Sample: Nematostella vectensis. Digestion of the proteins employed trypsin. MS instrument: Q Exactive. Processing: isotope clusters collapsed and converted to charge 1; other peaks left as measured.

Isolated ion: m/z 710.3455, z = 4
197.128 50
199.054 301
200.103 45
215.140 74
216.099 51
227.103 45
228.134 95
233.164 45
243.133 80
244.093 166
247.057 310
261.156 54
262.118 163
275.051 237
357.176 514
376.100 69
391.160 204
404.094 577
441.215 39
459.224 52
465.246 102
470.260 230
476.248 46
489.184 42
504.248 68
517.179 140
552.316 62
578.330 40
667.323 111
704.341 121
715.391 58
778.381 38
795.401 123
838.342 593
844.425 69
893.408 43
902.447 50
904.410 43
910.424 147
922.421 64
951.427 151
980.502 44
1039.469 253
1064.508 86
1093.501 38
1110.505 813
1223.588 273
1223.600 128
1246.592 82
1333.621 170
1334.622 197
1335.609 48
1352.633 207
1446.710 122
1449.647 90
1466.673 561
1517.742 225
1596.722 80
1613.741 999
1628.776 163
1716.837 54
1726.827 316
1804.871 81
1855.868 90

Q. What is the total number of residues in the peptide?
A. 25 residues long.

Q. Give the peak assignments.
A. y2 = 261.156, y4 = 465.246, y8-H2O^2 = 470.260, y5 = 578.330, y11^2 = 667.323, b6 = 704.341, y6 = 715.391, y7 = 844.425, y16^2 = 902.447, b8-H2O = 904.410, b8 = 922.421, y10 = 1246.592, y11 = 1333.621, y11+i = 1334.622, y12 = 1446.710, y13 = 1517.742, y14-NH3 = 1628.776, y15 = 1716.837

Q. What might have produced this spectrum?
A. AMKPEFMSLSAQAISC[Carbamidomethyl]ELEHLGFNK, 0.99

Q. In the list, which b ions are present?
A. b6 and b8.

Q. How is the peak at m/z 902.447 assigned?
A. mz=902.447; ion=y16^2; description=the last 16 residues (SAQAISCELEHLGFNK), charge 2+